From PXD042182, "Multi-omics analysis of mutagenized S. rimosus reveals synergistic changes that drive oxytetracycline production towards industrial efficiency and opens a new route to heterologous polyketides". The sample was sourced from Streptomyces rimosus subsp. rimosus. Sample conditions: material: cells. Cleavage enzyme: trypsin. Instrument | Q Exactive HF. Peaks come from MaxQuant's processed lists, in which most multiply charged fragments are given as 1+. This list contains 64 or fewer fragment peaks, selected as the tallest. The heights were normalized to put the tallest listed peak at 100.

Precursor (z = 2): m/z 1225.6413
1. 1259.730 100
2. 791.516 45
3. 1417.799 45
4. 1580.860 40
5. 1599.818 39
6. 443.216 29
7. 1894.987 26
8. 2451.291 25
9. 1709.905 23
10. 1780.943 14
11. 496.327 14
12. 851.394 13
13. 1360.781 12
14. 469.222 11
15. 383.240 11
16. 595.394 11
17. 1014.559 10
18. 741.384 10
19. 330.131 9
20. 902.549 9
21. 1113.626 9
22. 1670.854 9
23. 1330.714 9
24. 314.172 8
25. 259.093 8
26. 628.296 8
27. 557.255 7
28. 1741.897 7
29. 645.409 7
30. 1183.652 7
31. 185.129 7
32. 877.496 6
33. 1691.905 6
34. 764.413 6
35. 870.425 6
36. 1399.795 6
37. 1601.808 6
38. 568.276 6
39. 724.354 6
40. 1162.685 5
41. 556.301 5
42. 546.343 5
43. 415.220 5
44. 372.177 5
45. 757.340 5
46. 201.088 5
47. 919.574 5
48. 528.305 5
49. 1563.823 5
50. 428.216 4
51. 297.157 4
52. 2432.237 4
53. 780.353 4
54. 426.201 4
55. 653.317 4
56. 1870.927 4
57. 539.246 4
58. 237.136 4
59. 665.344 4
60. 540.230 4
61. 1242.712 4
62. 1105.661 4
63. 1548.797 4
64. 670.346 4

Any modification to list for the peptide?
No reportable modification.

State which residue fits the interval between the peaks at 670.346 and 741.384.
With a residue mass of 71.037, alanine (A) matches the gap of 71.038.

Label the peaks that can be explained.
383.240 (y3 +HVK), 496.327 (y4 +L), 595.394 (y5 +V), 791.516 (y7 +PV), 919.574 (y8 +Q), 1105.661 (y9 +W), 1162.685 (y10 +G), 1259.730 (y11 +P), 1360.781 (y12 +T), 1417.799 (y13 +G), 1580.860 (y14 +Y), 1709.905 (y15 +E), 1780.943 (y16 +A), 1894.987 (y17 +N), 185.129 (b2 +LA), 314.172 (b3 +E), 443.216 (b4 +E), 556.301 (b5 +I), 670.346 (b6 +N), 741.384 (b7 +A), 870.425 (b8 +E), 902.549 (y8-NH3), 1242.712 (y11-NH3), 1399.795 (y13-H2O), 1563.823 (y14-NH3), 1691.905 (y15-H2O), 653.317 (b6-NH3), 724.354 (b7-NH3), 415.220 (a4), 528.305 (a5), 201.088 (internal AE), 237.136 (internal HV), 259.093 (internal EE), 330.131 (internal AEE), 372.177 (internal EEI), 428.216 (internal EINA), 469.222 (internal PGWQ), 546.343 (internal PVVLH), 645.409 (internal PVVLHV), 665.344 (internal PGWQPV)

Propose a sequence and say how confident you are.
LAEEINAEYGTPGWQPVVLHVK - very strong